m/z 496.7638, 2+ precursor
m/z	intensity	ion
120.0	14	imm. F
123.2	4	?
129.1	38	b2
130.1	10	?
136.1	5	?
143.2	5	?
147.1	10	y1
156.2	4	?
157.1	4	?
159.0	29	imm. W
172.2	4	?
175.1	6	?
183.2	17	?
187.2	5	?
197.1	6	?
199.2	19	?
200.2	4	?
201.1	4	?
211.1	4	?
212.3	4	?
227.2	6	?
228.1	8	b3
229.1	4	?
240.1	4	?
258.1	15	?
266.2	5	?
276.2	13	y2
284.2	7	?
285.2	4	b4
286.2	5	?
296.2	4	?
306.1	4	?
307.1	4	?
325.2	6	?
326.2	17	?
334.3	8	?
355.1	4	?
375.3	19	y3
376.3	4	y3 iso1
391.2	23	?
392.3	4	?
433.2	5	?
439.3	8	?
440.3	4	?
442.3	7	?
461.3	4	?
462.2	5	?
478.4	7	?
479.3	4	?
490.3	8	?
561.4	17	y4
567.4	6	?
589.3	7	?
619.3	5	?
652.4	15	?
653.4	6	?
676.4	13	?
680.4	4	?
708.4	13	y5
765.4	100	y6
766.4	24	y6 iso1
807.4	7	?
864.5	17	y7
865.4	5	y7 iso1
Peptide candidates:
* GAVGFWVEK (confidence 0.99)
Modifications: none
Chemical formula: C48H69N11O12
Precursor mass error: +0.3 ppm
Cleavages seen: 7 of 8
Source protein: Metalloprotease PmbA homolog (pmbA, P57191)
Residues: 387-395
Order not shown by the fragments: G1-A2

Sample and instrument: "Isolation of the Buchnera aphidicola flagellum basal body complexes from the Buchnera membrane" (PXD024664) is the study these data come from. The origin of the sample is Buchnera aphidicola str. APS (Acyrthosiphon pisum). Recorded for this sample: strain: APS (symbiont of Acyrthosiphon pisum); material: Buchnera cells isolated from pea aphids; host: Acyrthosiphon pisum line LSR1, 4th instar. Cleavage enzyme: trypsin. Instrument of acquisition: Orbitrap Fusion. The fragment scans are low resolution (about ±0.5 m/z).